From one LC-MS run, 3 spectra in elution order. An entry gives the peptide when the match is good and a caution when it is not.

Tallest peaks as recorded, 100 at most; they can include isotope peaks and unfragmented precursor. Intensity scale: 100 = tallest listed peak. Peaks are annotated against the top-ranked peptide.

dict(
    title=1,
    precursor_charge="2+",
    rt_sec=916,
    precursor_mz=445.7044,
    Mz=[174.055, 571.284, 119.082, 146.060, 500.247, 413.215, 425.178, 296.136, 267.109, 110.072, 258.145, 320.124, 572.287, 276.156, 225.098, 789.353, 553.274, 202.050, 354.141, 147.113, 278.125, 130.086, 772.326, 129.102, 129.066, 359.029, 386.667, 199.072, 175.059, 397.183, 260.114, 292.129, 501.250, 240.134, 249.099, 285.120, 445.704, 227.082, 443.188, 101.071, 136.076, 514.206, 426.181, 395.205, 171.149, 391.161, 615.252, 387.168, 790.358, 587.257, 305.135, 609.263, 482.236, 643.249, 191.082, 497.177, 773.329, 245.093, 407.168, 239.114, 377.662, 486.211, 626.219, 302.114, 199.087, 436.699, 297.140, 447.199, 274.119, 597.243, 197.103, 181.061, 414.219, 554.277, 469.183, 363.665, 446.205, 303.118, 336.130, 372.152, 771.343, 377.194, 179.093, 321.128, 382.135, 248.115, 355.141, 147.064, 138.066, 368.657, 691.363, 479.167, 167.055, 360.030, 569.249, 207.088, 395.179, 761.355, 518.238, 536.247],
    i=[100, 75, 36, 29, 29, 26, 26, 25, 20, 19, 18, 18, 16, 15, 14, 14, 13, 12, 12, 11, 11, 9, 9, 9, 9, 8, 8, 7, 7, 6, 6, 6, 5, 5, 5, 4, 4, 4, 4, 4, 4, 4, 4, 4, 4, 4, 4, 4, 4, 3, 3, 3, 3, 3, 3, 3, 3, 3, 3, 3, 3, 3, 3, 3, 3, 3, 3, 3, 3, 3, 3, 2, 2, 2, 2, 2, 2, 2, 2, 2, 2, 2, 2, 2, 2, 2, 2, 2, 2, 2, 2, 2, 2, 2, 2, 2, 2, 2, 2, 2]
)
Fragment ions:
y1 +K: 147.113
y2 +E: 276.156
y6: 789.353
y6²⁺: 395.179
b3 +TGH: 296.136
b4 +T: 397.183
b5 +W[Dioxidation]: 615.252
y1-H2O: 129.102
y1-NH3: 130.086
y2-H2O: 258.145
y6-H2O: 771.343
y6-NH3: 772.326
y6-NH3²⁺: 386.667
b3-H2O: 278.125
b5-H2O: 597.243
a5: 587.257
prec-H2O²⁺: 436.699
prec²⁺: 445.704
int(GHTW[Dioxidation]): 514.206
immonium H: 110.072
b3 M+1: 297.140
y6-NH3²⁺ M+1: 387.168
prec²⁺ M+1: 446.205
y6-NH3 M+1: 773.329
y6 M+1: 790.358
Interpretation: TGHTW[Dioxidation]EK
Match probability: 0.40
Lower-ranked matches: GTHTW[Dioxidation]EK - 0.35; other - 0.25
The peaks leave doubt about the order of one residue pair.

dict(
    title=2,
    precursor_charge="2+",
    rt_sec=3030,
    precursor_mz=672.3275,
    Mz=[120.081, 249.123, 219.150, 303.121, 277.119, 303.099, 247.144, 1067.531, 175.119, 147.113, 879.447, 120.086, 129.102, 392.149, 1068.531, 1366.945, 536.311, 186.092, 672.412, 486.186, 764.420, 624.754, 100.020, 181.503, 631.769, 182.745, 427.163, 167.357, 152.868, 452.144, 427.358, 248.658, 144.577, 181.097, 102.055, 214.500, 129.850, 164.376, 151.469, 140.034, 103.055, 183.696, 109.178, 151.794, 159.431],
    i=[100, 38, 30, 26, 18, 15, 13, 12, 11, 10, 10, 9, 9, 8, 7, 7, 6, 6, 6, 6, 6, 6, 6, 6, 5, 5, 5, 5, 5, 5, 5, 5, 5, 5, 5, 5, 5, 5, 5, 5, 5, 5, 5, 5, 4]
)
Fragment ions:
y1 +K: 147.113
y4 +M[Dioxidation]LI: 536.311
y6 +LD: 764.420
y7 +D: 879.447
y9 +ST: 1067.531
b2 +FE: 277.119
y1-H2O: 129.102
a2: 249.123
int(LDM[Dioxidation]): 392.149
immonium E: 102.055
immonium F: 120.081
y9 M+1: 1068.531
Interpretation: FESTDLDM[Dioxidation]LIK
Match probability: 0.90

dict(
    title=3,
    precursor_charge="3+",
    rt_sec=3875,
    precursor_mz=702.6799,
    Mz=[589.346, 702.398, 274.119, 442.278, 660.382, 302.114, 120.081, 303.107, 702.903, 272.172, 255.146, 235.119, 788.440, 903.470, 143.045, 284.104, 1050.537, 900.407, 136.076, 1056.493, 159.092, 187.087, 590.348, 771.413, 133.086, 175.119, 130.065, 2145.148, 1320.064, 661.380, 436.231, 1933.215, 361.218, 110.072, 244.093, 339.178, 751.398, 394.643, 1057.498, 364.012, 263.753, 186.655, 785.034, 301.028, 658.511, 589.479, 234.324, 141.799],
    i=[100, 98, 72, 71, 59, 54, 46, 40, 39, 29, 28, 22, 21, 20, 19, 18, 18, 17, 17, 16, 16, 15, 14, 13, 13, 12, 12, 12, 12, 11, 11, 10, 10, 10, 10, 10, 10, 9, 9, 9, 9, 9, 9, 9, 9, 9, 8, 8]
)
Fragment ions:
y1 +R: 175.119
y2 +P: 272.172
y4 +GL: 442.278
y5 +F: 589.346
y6 +A: 660.382
y7 +Q: 788.440
y8 +D: 903.470
y9 +F: 1050.537
b2 +DW: 302.114
y2-NH3: 255.146
y7-NH3: 771.413
b2-H2O: 284.104
a2: 274.119
int(PH): 235.119
int(DQ): 244.093
immonium H: 110.072
immonium F: 120.081
immonium Y: 136.076
immonium W: 159.092
y5 M+1: 590.348
y6 M+1: 661.380
Interpretation: DWYPHSRLFDQAFGLPR via the M+1 peak
Match probability: 0.90

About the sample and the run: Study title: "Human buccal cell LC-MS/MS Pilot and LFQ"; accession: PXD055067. Source organism: Homo sapiens. Pilot label-free proteomics of buccal cell lysates comparing patients with schizophrenia and matched healthy control subjects, to find easy-to-collect biomarkers. Buccal swab proteins were profiled by data-dependent nanoLC-MS/MS. TRIzol protein extraction from buccal cells, buffer exchange to ammonium bicarbonate, ethyl acetate detergent removal, Lys-C/trypsin digestion; nanoLC C18 EasySpray 2 h gradient, Q Exactive HF-X top20 DDA, label-free quantification. Experimental condition: material: buccal epithelial cells; clinical group: schizophrenia. Digestion enzyme: trypsin. Which instrument and fragmentation? Q Exactive HF-X and HCD.